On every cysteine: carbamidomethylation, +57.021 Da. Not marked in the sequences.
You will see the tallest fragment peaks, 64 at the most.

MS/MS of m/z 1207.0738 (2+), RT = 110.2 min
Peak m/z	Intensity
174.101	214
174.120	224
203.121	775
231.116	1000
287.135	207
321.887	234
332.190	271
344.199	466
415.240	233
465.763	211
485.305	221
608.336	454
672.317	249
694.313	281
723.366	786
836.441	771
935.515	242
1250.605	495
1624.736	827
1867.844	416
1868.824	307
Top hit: VMIAMGSVCDVADEVIDYLNAK 99%
Formula: C103H169N25O35S3
Calculated mass: 2412.1375 Da
Mass error: -1.8 ppm
Backbone bonds with an ion: 11 of 21
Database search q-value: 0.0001
Measured neutral mass: 2412.133 Da
Annotation: 203.12 [a2], 231.12 [b2], 332.19 [y3], 344.20 [b3], 415.24 [b4], 608.34 [y5], 672.32 [b7-H2O], 723.37 [y6], 836.44 [y7], 935.52 [y8], 1250.61 [y11], 1624.74 [y14], 1867.84 [y17]

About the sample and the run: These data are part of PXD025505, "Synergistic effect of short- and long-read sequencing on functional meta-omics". The study compares short-read, long-read and hybrid metagenomic assemblies for gene and protein prediction. For one human fecal sample from a healthy volunteer, metatranscriptomic and metaproteomic data were used to check the metagenome-based protein predictions. The single metaproteomic run is searched against the predicted protein databases. Sample conditions: organism: human gut metagenome; material: feces; clinical group: healthy; extract: protein fraction from sequential DNA/RNA/protein extraction, in-gel tryptic digest. Proteolysis: trypsin. Instrument for these spectra: Q Exactive HF.